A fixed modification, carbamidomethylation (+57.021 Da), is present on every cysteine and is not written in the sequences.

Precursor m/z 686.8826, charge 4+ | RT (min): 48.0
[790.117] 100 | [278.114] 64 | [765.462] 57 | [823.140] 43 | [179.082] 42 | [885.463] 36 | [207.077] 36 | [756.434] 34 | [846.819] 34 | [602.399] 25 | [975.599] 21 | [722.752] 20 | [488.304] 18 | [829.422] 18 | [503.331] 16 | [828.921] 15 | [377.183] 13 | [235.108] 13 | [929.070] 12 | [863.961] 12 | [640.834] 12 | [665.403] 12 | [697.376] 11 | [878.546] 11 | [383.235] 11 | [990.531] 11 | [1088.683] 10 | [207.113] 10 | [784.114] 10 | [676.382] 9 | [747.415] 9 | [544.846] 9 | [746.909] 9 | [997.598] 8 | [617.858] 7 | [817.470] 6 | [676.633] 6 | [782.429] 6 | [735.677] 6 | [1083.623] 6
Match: [Carbamyl]-YAVTTGDHGIIRTLDLPIYVTRVK
Confidence: 0.90
Mods: carbamylation on the N-terminus; Elemental formula: C124H202N34O36; Matched intensity: 84%; Cleavages seen: 13 of 23; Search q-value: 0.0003
Peak identities: 790.117 -> y21(3+); 278.114 -> b2; 765.462 -> y6; 823.140 -> y22(3+); 179.082 -> a1; 885.463 -> b16(2+); 207.077 -> b1; 756.434 -> y20(3+); 846.819 -> y23(3+); 602.399 -> y5; 975.599 -> y8; 722.752 -> y19(3+); 488.304 -> y8(2+); 829.422 -> b15(2+) 13C; 503.331 -> y4; 828.921 -> b15(2+); 377.183 -> b3; 929.070 -> y16(2+); 665.403 -> y17(3+); 878.546 -> y7; 383.235 -> y6(2+); 990.531 -> b18(2+); 1088.683 -> y9; 544.846 -> y9(2+); 997.598 -> y17(2+); 1083.623 -> y19(2+)

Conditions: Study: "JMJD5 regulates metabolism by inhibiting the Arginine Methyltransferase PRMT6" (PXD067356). Organisms in this study: Homo sapiens and Mus musculus. Conditions of this sample: genotype: JMJD5 catalytically dead mutant. The digestion used trypsin. Spectra were acquired by HCD fragmentation; the instrument was Orbitrap Fusion Lumos.